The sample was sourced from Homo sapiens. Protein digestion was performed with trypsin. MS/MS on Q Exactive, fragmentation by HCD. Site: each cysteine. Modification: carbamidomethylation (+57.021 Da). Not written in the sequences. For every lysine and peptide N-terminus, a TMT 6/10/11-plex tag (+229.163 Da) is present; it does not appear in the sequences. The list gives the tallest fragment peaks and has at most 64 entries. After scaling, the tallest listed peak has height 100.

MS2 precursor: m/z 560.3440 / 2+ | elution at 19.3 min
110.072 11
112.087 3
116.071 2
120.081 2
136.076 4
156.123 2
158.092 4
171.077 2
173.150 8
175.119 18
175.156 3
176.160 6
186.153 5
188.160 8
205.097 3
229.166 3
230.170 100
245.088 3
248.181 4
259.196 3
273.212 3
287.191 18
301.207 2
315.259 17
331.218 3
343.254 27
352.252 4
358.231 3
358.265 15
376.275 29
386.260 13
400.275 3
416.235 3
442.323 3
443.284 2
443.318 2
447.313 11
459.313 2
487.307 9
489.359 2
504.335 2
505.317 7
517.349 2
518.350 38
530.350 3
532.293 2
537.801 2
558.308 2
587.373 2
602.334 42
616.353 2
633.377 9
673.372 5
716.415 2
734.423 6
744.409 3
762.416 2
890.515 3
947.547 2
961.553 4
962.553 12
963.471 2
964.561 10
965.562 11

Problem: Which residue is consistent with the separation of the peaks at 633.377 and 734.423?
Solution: That is a gap of 101.046, so it matches threonine (T) (residue mass 101.048).

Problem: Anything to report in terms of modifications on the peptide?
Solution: No, nothing to report.

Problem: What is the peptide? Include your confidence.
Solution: GVTDAAK
Conf.: 0.99

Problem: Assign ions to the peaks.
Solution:
whole tag	230.170
a1	259.196
b1	287.191
a2	358.265
y1	376.275
b2	386.260
y2	447.313
a3	459.313
b3	487.307
y3	518.350
b4	602.334
y4-NH3	616.353
y4	633.377
b5	673.372
y5-H2O	716.415
y5	734.423
b6	744.409

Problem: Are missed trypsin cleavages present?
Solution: Zero.